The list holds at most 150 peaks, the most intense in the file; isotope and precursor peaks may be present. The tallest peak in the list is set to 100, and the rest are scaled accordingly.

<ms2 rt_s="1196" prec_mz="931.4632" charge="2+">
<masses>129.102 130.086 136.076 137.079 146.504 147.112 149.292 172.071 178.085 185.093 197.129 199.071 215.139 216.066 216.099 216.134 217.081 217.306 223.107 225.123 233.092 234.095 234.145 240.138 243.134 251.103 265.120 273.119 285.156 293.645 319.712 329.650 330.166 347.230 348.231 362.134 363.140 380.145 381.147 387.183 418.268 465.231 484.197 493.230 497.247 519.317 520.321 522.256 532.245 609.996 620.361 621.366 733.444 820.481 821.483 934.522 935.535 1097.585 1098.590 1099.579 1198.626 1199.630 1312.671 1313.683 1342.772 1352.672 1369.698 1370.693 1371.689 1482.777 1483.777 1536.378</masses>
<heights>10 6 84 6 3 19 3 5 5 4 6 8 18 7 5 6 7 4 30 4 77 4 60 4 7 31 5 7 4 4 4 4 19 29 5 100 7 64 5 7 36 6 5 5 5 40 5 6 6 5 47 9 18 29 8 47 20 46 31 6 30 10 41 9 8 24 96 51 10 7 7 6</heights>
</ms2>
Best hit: YSELGNTYNSITTALSK
Confidence in the match: very high
Also possible: nothing close
PTMs: none; Molecular formula: C81H128N20O30; Theoretical neutral mass: 1860.9105 Da; Measured neutral mass: 1860.912 Da
Matched peaks: 129.102 [y1-H2O]; 130.086 [y1-NH3]; 136.076 [Imm-Y]; 137.079 [Imm-Y 13C]; 147.112 [y1]; 172.071 [int(GN)]; 197.129 [int(IT-H2O)]; 199.071 [int(SE-H2O)]; 215.139 [int(IT)]; 216.099 [int(NT)]; 216.134 [y2-H2O]; 217.081 [int(SE)]; 223.107 [a2]; 225.123 [int(EL-H2O)]; 233.092 [b2-H2O]; 234.095 [b2-H2O 13C]; 234.145 [y2]; 243.134 [int(EL)]; 251.103 [b2]; 265.120 [int(TY)]; 273.119 [int(GNT)]; 285.156 [int(LGN)]; 330.166 [int(SEL)]; 347.230 [y3]; 348.231 [y3 13C]; 362.134 [b3-H2O]; 363.140 [b3-H2O 13C]; 380.145 [b3]; 381.147 [b3 13C]; 387.183 [int(SELG)]; 418.268 [y4]; 465.231 [a4]; 493.230 [b4]; 519.317 [y5]; 520.321 [y5 13C]; 532.245 [b5-H2O]; 620.361 [y6]; 621.366 [y6 13C]; 733.444 [y7]; 820.481 [y8]; 821.483 [y8 13C]; 934.522 [y9]; 935.535 [y9 13C]; 1097.585 [y10]; 1098.590 [y10 13C]; 1099.579 [y10 13C2]; 1198.626 [y11]; 1199.630 [y11 13C]; 1312.671 [y12]; 1313.683 [y12 13C]; 1352.672 [y13-NH3]; 1369.698 [y13]; 1370.693 [y13 13C]; 1371.689 [y13 13C2]; 1482.777 [y14]; 1483.777 [y14 13C]

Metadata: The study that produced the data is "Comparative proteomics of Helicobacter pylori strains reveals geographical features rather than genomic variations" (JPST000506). The digesting enzyme was trypsin.